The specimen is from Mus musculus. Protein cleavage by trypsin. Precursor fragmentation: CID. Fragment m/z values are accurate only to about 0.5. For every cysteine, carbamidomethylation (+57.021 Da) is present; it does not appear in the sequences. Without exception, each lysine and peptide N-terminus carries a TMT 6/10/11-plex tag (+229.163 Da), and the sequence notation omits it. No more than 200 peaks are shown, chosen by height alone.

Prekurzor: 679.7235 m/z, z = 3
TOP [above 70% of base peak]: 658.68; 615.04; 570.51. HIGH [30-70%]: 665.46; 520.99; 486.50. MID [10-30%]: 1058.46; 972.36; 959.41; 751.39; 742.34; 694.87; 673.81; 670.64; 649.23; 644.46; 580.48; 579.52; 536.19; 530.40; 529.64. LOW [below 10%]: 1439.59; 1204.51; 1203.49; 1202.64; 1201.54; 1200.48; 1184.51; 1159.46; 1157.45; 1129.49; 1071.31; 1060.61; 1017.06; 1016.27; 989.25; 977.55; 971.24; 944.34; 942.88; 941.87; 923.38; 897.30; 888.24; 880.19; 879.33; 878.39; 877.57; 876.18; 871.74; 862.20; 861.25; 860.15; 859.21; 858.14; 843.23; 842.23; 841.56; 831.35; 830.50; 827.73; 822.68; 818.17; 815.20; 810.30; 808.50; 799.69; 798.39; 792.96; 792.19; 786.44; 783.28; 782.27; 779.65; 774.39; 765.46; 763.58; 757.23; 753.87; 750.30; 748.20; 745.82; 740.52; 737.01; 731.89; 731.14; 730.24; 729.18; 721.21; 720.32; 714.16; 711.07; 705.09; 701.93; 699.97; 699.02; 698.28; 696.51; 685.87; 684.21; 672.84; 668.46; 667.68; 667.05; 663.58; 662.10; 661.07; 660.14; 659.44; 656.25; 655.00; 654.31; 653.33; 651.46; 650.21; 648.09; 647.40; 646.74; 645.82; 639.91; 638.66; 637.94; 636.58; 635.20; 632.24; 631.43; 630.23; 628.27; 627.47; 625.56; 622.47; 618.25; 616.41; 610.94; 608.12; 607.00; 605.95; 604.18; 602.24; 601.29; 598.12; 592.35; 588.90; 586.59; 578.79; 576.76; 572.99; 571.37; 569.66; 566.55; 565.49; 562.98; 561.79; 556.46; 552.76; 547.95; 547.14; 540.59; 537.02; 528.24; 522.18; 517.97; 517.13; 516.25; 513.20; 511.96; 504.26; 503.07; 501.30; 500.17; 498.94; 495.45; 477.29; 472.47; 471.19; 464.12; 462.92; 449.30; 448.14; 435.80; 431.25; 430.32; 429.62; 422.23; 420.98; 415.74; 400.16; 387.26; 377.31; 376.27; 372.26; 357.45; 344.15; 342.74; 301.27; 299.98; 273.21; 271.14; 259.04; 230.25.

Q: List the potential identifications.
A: RPDLVSYVQTLCK
Confidence in the match: 98%
Runners-up: none found

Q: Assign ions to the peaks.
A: 570.51 [y(7)++ or a(3)], 644.46 [b(9)++], 530.40 [b(7)++], 673.81 [prec-H2O+++], 536.19 [y(2)], 751.39 [b(11)++], 959.41 [y(6)-H2O], 649.23 [y(3)], 742.34 [b(11)-H2O++], 694.87 [b(10)++], 685.87 [b(10)-H2O++], 750.30 [y(4)], 831.35 [b(12)++], 878.39 [y(5)], 376.27 [y(1)], 537.02 [y(2) iso1], 650.21 [y(3) iso1], 879.33 [y(5) iso1], 377.31 [y(1) iso1]

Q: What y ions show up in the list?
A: y1, y2, y3, y4 and y5.